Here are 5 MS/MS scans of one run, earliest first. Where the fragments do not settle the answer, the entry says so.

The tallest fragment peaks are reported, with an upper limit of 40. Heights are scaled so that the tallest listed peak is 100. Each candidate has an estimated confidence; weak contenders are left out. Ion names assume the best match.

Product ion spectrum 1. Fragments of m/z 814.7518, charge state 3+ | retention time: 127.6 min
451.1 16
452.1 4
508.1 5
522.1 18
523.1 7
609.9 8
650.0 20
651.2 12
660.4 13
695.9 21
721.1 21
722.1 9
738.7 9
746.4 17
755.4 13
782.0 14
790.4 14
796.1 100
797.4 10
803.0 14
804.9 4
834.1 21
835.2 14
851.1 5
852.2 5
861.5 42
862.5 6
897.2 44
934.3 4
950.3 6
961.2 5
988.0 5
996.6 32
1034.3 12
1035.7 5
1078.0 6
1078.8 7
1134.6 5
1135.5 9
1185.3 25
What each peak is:
451.1,y3 +M(+31.99)IR
522.1,y4 +A
650.0,y5 +Q
721.1,y6 +A
834.1,y7 +L
1135.5,b9
755.4,b13++
804.9,b14++ +V
861.5,b15++ +L
897.2,b16++ +A
996.6,b18++ +QA
1078.0,b19++ +M(+31.99)
1134.6,b20++ +I
660.4,b11-H2O++
746.4,b13-H2O++
796.1,b14-H2O++
852.2,b15-H2O++
695.9,b12-H2O++ or y13-H2O++
1034.3,y9 or b8
452.1,y3 13C
523.1,y4 13C
722.1,y6 13C
835.2,y7 13C
Shortlist:
* (+304.21)-TNDVAGDGTTTATVLAQAM(+31.99)IR 40%

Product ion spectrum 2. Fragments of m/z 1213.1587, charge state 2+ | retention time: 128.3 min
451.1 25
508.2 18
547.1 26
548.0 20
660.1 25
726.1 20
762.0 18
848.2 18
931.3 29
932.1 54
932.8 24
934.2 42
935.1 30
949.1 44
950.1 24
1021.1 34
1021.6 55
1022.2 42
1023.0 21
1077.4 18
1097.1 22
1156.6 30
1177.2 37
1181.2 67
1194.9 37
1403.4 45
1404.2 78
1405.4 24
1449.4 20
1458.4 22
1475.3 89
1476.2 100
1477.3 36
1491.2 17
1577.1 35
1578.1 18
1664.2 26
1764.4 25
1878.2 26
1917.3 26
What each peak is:
451.1,y1 +K(+304.21)
508.2,y2 +G
934.2,y6
1021.6,y7 +S
1475.3,y11
547.1,b2 +(+304.21)-LE
660.1,b3 +I
848.2,b5 +TS
949.1,b6 +T
1403.4,b10
931.3,b6-H2O
935.1,y6 13C
950.1,b6 13C
1476.2,y11 13C
Shortlist:
* (+304.21)-LEITSTPNQDSPLSEGK(+304.21) with an M+1 precursor 99%
PTMs: a TMTpro tag on the N-terminus and a TMTpro tag on K17 | Cleavages seen: 8 of 16

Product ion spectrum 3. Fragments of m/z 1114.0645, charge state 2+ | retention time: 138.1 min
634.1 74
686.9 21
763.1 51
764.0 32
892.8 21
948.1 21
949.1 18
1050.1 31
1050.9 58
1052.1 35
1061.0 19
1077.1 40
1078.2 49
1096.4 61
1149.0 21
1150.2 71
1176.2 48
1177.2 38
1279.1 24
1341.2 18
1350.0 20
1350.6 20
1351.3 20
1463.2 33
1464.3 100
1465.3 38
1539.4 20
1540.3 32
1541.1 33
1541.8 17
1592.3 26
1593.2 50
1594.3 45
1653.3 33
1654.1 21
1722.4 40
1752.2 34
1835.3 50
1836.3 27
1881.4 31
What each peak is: no assignments
Shortlist:
* (+304.21)-SLEEGQEVSFEIVEGNR with an M+1 precursor 99%
PTMs: a TMTpro tag on the N-terminus | Cleavages seen: 0 of 16

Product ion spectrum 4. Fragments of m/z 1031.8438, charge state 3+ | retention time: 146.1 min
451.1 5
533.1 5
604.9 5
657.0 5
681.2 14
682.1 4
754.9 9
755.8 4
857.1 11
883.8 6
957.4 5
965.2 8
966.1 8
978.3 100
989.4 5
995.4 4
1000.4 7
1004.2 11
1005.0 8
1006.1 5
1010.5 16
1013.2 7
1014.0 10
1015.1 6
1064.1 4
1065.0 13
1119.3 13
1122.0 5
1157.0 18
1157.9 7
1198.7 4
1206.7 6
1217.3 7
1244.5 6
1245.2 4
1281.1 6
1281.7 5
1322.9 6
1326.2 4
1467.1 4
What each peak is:
681.2,y3 +TEK(+304.21)
533.1,y7++
883.8,b13++
957.4,b14++ +F
1157.0,b18++
1206.7,b19++ +V
682.1,y3 13C
Shortlist:
* (+304.21)-NAN(+0.98)FTGEHFADQEFDVNAVTEK(+304.21) with an M+1 precursor 30%
* (+304.21)-N(+0.98)ANFTGEHFADQEFDVNAVTEK(+304.21) with an M+1 precursor 25%
* (+304.21)-NANFTGEHFADQ(+0.98)EFDVNAVTEK(+304.21) with an M+1 precursor 15%

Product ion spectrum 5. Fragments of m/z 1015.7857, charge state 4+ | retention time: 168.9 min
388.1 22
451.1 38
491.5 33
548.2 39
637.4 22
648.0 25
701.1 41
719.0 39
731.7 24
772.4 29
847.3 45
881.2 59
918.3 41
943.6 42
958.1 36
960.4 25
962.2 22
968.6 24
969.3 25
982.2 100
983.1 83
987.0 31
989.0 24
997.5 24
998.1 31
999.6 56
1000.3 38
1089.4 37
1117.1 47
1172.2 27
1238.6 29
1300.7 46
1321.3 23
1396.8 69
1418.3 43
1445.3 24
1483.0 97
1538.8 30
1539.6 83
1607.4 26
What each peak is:
701.1,y5
772.4,y6 +A
982.2,y8 +PL
491.5,y8++
548.2,y9++ +I
1321.3,y21++
881.2,y21+++
648.0,b3 +(+304.21)-TEL
719.0,b4 +A
847.3,b5 +Q
960.4,b6 +L
1089.4,b7 +E
1418.3,b10 +TLD
1117.1,b15++
1238.6,b17++ +NE
1396.8,b20++ +TTN
1483.0,b22++ +GD
1539.6,b23++ +I
Shortlist:
* (+304.21)-TELAQLETLDN(+0.98)GK(+304.21)PINETTNGDIPLAIEHM(+15.99)R with an M+1 precursor 65%
* (+304.21)-TELAQLETLDNGK(+304.21)PINETTN(+0.98)GDIPLAIEHM(+15.99)R with an M+1 precursor 20%

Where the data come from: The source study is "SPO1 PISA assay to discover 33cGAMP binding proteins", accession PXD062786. Derived from Bacillus phage SPO1. Digestion enzyme: trypsin. Mass spectrometer Orbitrap Eclipse, fragmentation CID. The fragment scans are low resolution (about ±0.5 m/z).